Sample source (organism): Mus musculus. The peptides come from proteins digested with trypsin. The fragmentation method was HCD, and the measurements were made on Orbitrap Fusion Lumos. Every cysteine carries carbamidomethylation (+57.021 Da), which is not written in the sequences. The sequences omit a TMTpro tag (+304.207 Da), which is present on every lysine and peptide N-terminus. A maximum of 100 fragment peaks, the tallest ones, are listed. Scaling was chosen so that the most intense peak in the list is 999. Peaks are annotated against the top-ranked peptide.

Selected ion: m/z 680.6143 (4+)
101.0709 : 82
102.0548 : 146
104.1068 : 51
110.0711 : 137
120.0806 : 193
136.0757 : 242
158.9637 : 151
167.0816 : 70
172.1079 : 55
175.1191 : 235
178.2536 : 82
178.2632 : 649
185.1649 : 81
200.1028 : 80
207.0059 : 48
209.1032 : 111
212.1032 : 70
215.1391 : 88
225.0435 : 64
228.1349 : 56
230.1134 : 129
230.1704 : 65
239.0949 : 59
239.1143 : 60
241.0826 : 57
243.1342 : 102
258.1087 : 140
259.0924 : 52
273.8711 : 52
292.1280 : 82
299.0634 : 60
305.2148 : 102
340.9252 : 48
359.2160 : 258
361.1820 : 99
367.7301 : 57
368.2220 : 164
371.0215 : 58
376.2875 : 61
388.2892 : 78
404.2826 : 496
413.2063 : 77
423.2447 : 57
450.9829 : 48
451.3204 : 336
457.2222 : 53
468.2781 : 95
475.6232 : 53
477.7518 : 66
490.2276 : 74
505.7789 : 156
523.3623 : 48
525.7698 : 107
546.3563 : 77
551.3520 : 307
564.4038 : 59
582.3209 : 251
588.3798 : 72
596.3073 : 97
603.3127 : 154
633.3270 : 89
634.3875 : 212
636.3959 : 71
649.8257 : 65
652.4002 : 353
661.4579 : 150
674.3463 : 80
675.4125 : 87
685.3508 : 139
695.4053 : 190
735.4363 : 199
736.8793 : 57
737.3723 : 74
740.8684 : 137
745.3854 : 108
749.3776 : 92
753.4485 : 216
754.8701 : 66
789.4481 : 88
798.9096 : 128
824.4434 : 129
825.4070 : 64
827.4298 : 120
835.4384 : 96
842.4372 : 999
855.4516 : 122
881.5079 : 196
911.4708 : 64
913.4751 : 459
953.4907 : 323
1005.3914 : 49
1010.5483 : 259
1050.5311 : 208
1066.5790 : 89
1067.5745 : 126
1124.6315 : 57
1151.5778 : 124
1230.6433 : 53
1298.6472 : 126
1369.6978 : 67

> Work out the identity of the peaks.
y1 +R 175.1191
y3 +AD 361.1820
y4 +E 490.2276
y5 +L 603.3127
y6 +A 674.3463
y7 +A 745.3854
y8 +P 842.4372
y9 +A 913.4751
y10 +H 1050.5311
y10(2+) 525.7698
y11 +T 1151.5778
y12 +F 1298.6472
y12(2+) 649.8257
y13 +A 1369.6978
y13(2+) 685.3508
y14(2+) +Q 749.3776
y15(2+) +V 798.9096
y16(2+) +L 855.4516
b1 +V 404.2826
b2 +F 551.3520
b3 +T 652.4002
b4 +T 753.4485
b5 +Q 881.5079
b6 +E 1010.5483
y8-17 825.4070
y8-17(2+) 413.2063
y14-17(2+) 740.8684
y17-17(2+) 911.4708
b3-18 634.3875
b4-18 735.4363
a1 376.2875
a2 523.3623
int. QA-28 172.1079
int. QA 200.1028
int. HA 209.1032
int. TQ-18 212.1032
int. EL-28 215.1391
int. VQ 228.1349
int. TQ 230.1134
int. TH 239.1143
int. EL 243.1342
int. QE 258.1087
int. AFTH 457.2222
imm(Q) 101.0709
imm(E) 102.0548
imm(H) 110.0711
imm(F) 120.0806
cleaved tag 305.2148

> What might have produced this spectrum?
VFTTQELVQAFTHAPAALEADR (high, 99%)
Looks chimeric with: YNLEELYQAVENLCSHK, charge 4, m/z 680.36; its peaks: y1 451.3204, b2 582.3209, y2 588.3798, y3 675.4125, b3 695.4053, b4 824.4434, y4 835.4384, b5 953.4907, b6 1066.5790